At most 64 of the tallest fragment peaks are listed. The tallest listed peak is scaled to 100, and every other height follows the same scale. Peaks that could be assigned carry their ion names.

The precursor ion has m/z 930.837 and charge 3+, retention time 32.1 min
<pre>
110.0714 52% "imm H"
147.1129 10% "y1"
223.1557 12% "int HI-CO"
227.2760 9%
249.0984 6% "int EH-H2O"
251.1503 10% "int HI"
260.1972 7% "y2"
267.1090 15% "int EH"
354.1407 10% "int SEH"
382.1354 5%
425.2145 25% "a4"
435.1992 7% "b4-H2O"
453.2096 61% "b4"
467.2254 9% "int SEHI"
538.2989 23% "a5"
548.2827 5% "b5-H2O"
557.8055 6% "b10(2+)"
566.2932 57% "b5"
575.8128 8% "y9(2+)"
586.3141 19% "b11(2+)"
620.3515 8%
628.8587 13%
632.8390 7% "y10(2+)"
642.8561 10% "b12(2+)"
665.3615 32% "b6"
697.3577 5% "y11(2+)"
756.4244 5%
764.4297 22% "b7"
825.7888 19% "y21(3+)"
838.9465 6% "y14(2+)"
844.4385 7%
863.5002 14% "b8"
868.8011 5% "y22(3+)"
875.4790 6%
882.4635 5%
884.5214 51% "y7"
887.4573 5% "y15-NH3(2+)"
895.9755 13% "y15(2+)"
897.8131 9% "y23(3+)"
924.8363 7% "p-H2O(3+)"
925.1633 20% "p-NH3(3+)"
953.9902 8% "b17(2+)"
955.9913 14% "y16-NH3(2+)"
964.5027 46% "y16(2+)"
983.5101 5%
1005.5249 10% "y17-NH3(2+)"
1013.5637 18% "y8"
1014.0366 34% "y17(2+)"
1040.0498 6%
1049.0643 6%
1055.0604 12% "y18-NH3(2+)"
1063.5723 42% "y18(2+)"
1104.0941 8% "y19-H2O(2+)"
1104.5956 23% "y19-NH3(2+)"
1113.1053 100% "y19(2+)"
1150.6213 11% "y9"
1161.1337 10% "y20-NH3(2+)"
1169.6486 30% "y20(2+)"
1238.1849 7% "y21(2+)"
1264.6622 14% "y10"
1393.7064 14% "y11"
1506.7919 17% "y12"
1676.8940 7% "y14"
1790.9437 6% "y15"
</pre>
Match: VSEHIVVVHNGIIENHEPLREELK (very strong, 99%)
Calculated monoisotopic mass: 2789.4824 Da
Backbone bonds with an ion: 19 of 23
Observed mass: 2789.489 Da

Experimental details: Enzyme used for proteolysis: trypsin. Dissociation method: HCD.